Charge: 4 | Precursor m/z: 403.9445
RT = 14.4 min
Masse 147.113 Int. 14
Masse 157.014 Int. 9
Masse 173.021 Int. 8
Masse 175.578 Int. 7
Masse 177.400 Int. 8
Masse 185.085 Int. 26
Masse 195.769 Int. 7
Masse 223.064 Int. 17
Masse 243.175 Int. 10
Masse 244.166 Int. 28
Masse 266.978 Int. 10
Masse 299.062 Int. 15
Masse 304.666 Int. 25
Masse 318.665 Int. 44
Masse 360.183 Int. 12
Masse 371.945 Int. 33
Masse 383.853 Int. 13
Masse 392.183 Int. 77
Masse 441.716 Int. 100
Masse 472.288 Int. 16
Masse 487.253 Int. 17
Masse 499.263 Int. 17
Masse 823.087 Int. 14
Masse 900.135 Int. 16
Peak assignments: y1+ (147.11), y2+ (244.17), b6++ (318.67), b7++ (392.18), b8++ (441.72), y4+ (487.25), b5+ (499.26)
Proposed sequence: VRDAGHM[Oxidation]VPM[Oxidation]DQPK
P(correct): 99%
Alternatives: none found
Chemical formula: C66H109N21O22S2
Error: -0.5 ppm
Share of listed intensity explained: 55%
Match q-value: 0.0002
Neutral mass: 1611.749 Da
Residues whose order the peaks leave open: V1-G5, P9-M10, D11-Q12

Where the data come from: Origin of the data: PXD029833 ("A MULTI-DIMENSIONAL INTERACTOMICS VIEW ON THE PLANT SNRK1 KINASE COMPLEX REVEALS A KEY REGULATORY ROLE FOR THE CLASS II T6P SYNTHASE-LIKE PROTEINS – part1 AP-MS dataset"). Origin (species): Arabidopsis thaliana. The study maps the protein interaction landscape of the plant SnRK1 kinase complex in Arabidopsis. This part holds affinity purification–mass spectrometry runs of GSrhino-tagged SnRK1 subunits and interactors, expressed in cell cultures or seedlings, with some experiments using DSP cross-linking or digitonin. The proteins had been digested by trypsin.